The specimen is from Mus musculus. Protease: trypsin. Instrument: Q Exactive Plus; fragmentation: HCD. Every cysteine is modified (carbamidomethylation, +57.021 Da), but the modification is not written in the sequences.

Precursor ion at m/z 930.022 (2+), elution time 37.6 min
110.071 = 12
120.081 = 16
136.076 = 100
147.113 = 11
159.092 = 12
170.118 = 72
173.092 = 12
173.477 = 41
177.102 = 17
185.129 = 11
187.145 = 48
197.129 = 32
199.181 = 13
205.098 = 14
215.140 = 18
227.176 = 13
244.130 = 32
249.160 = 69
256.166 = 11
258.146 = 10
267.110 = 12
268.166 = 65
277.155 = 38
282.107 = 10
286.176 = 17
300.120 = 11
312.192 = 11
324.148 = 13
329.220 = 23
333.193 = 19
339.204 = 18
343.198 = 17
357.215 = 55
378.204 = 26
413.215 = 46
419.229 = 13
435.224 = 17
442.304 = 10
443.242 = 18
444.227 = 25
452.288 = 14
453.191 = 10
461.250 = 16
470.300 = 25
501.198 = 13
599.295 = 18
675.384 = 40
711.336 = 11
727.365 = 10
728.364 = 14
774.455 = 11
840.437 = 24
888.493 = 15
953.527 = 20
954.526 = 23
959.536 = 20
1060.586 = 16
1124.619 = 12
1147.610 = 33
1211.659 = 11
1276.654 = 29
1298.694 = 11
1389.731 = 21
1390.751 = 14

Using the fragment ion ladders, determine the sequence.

In neutral form, the 2+ precursor at m/z 930.022 has a mass of 1858.029 Da.

Reading the y ions from the C-terminus, with water plus a proton (19.018) as the start:
y1 147.113: +128.095 = K
y2 333.193: +186.080 = W
y3 461.250: +128.057 = Q
y ion 675.384: +214.134 = a mass that would fit L/I + T
y ion 774.455: +99.071 = V
y ion 888.493: +114.038 = N
y ion 959.536: +71.043 = A
y ion 1060.586: +101.050 = T
y ion 1147.610: +87.024 = S
y ion 1276.654: +129.044 = E
y ion 1389.731: +113.077 = L/I
Step from the final y ion to the whole peptide (MH+): 469.31 = a stretch of undetermined residues

b ladder (N-terminus first), start = proton (1.007):
b2 215.140: +214.133 = a mass that would fit L/I + T
b3 286.176: +71.036 = A
b4 357.215: +71.039 = A
b5 470.300: +113.085 = L/I

These steps get as far as <214.133>AALLESTANV<214.134>QWK, leaving the gaps open. Mass does not tell L from I, so L stands for either.

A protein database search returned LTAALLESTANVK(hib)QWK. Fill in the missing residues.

LT weighs 214.132, for the gap of 214.133.
K(hib) weighs 214.132, for the gap of 214.134.
The whole peptide comes to 1858.020 Da, against 1858.029 measured.

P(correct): 0.90
Identified fragments:
- 147.11: y1
- 333.19: y2
- 461.25: y3
- 675.38: y4
- 774.46: y5
- 888.49: y6
- 959.54: y7
- 1060.59: y8
- 1147.61: y9
- 1276.65: y10
- 1389.73: y11
- 215.14: b2
- 286.18: b3
- 357.22: b4
- 470.30: b5
- 443.24: y3-H2O
- 444.23: y3-NH3
- 197.13: b2-H2O
- 268.17: b3-H2O
- 339.20: b4-H2O
- 452.29: b5-H2O
- 953.53: b10-H2O
- 187.15: a2
- 329.22: a4
- 442.30: a5
- 244.13: internal-TAA
- 256.17: internal-AAL
- 159.09: immonium W
- 954.53: b10-H2O iso1